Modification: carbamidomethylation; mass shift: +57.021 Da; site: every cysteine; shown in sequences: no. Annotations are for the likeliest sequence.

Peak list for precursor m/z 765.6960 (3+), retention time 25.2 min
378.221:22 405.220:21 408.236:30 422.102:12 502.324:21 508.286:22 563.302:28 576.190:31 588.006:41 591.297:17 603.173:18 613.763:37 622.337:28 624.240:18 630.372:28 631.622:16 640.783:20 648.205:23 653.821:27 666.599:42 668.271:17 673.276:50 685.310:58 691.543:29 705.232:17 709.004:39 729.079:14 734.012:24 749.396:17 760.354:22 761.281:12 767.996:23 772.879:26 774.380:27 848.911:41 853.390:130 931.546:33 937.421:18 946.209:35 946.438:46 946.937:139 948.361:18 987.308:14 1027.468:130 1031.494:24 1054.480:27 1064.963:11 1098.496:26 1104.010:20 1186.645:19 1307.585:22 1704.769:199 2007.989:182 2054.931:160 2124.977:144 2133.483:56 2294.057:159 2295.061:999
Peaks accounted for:
y8^2: 408.236
y11: 1186.645
y14^2: 772.879
y15: 1704.769
y17^2: 1027.468
y17^3: 685.310
y18: 2124.977
y19^2: 1098.496
b4: 405.220
b5: 591.297
y16-NH3^2: 937.421
y18-NH3^2: 1054.480
a5: 563.302
prec: 2295.061
Assignment: VAAYWCNEDELEGKPIADSK (90%)
PTMs: only the fixed ones | Calculated mass: 2294.0525 Da | Explained intensity: 49% | Backbone bonds with an ion: 8 of 19 | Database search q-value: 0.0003 | Measured neutral mass: 2294.066 Da | Order taken from the database: N7-D9, E10-E12, G13-K20

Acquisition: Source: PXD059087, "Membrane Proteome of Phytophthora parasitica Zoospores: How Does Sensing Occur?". The sample was obtained from Phytophthora nicotianae. Sample details: material: zoospore flagella membrane fraction; time: zoospore stage; medium: V8 liquid medium, then 2% water agar for 7 days, zoospores released in water; extract: membrane-enriched (Mem-PER), SDS-PAGE gel band in-gel tryptic digest. The proteins underwent trypsin digestion. Which instrument? timsTOF Pro.